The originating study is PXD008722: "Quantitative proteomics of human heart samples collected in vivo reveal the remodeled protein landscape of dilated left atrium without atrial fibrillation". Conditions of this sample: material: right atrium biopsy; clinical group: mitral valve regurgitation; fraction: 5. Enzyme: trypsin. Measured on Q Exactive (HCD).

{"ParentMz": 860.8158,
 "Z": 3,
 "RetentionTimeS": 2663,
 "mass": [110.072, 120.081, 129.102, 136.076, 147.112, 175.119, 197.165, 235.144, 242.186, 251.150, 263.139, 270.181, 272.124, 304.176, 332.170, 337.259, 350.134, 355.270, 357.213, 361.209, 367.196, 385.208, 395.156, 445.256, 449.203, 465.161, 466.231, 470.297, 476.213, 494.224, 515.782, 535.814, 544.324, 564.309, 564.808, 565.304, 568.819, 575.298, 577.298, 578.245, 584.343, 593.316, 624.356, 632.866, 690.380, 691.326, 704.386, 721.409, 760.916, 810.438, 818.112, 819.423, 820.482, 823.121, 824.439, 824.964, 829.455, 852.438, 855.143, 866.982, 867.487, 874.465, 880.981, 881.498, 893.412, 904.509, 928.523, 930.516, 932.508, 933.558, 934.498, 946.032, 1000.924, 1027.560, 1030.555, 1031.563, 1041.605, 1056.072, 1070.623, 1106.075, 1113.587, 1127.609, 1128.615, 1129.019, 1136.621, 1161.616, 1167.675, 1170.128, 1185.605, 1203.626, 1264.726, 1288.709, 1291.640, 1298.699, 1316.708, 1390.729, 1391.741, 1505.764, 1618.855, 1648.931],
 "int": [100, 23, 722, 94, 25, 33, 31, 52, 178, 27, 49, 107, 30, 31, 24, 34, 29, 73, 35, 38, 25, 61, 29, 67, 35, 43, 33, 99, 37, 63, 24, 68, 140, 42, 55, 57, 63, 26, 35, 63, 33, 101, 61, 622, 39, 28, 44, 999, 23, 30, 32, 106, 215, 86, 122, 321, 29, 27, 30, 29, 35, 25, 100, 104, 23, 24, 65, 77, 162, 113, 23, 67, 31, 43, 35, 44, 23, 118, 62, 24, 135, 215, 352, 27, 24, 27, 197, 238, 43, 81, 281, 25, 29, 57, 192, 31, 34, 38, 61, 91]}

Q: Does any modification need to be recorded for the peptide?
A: No, nothing to report.

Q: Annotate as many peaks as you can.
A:
  110.072 immonium H
  129.102 y1-H2O
  136.076 immonium Y
  147.112 y1
  242.186 b2
  251.150 internal HL
  272.124 internal PSS
  332.170 internal PPH
  337.259 b3-H2O
  350.134 internal GYE
  355.270 b3
  357.213 internal KLD
  361.209 y6^2
  385.208 internal LPSS
  445.256 internal LPPH
  449.203 internal LDGY
  465.161 internal DGYE
  470.297 b4
  535.814 y9^2
  544.324 internal PPHLV
  584.343 y10^2
  593.316 b11-H2O^2
  624.356 y5
  632.866 y11^2
  690.380 b6
  704.386 y6-NH3
  721.409 y6
  819.423 b7
  820.482 y7
  823.121 y22^3
  824.439 b15^2
  824.964 y15^2
  855.143 precursor-NH3^3
  880.981 b16^2
  904.509 a8
  930.516 b17^2
  932.508 b8
  933.558 y8
  946.032 y17^2
  1027.560 b19^2
  1056.072 y19^2
  1070.623 y9
  1113.587 y20^2
  1161.616 y21-NH3^2
  1167.675 y10
  1170.128 y21^2
  1185.605 b11-H2O
  1203.626 b11
  1264.726 y11
  1288.709 a12
  1298.699 b12-H2O
  1316.708 b12
  1648.931 y15

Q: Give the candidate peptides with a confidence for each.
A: IKLDGYELPSSLPPHLVPPSHRK (confidence 99%)